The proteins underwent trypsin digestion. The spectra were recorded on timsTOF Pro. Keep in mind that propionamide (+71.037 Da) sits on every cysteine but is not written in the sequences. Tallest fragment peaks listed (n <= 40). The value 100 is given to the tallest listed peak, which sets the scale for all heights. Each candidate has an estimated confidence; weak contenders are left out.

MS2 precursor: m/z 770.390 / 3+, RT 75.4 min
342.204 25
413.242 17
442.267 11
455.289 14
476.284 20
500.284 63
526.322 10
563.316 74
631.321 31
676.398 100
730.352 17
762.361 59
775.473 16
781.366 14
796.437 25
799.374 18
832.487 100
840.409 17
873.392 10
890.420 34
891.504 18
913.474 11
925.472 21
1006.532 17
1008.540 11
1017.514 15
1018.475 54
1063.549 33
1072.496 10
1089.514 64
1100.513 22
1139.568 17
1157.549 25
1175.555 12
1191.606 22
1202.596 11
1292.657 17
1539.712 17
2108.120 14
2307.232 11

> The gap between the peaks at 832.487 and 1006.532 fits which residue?
For a gap of 174.045, the match is cysteine (C) with propionamide, with residue mass 174.046.

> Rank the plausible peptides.
LSLQNCCLTGAGCGVLSSTLR
Probability: 99%

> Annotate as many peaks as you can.
442.267 (b4) | 476.284 (y4) | 563.316 (y5) | 676.398 (y6) | 730.352 (b6) | 775.473 (y7) | 832.487 (y8) | 1006.532 (y9) | 1063.549 (y10) | 1089.514 (y20-H2O++) | 1100.513 (b9-H2O) | 1157.549 (b10-H2O) | 1175.555 (b10) | 1191.606 (y12) | 1292.657 (y13)